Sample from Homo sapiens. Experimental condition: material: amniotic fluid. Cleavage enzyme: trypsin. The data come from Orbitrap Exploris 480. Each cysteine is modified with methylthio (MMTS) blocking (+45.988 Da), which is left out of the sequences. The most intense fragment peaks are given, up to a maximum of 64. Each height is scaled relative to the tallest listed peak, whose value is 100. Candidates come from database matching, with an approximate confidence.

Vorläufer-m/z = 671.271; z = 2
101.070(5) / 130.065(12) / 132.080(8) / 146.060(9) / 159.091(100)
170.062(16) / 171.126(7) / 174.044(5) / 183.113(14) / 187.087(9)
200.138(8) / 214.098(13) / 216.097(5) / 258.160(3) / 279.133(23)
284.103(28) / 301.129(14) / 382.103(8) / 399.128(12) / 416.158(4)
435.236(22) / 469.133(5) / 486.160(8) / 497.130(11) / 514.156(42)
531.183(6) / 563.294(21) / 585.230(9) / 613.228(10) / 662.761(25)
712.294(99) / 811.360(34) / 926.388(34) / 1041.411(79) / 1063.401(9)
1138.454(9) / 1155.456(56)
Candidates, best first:
1) WNDDVCQRPY	0.99
Modified residues: only the fixed ones
Molecular formula: C57H80N16O18S2
Monoisotopic mass: 1340.5278 Da
Matched intensity: 80%
Backbone bonds with an ion: 8 of 9
Specificity: one end was not made by the enzyme
Assigned peaks:
101.070(5) imm(Q) / 130.065(12) n/a / 132.080(8) n/a / 146.060(9) n/a / 159.091(100) imm(W)
170.062(16) n/a / 171.126(7) n/a / 174.044(5) n/a / 183.113(14) n/a / 187.087(9) n/a
200.138(8) n/a / 214.098(13) n/a / 216.097(5) n/a / 258.160(3) n/a / 279.133(23) y2
284.103(28) b2-NH3 / 301.129(14) b2 / 382.103(8) n/a / 399.128(12) b3-NH3 / 416.158(4) b3
435.236(22) y3 / 469.133(5) n/a / 486.160(8) n/a / 497.130(11) n/a / 514.156(42) b4-NH3
531.183(6) b4 / 563.294(21) y4 / 585.230(9) n/a / 613.228(10) b5-NH3 / 662.761(25) p-NH3 2+
712.294(99) y5 / 811.360(34) y6 / 926.388(34) y7 / 1041.411(79) y8 / 1063.401(9) b8
1138.454(9) n/a / 1155.456(56) y9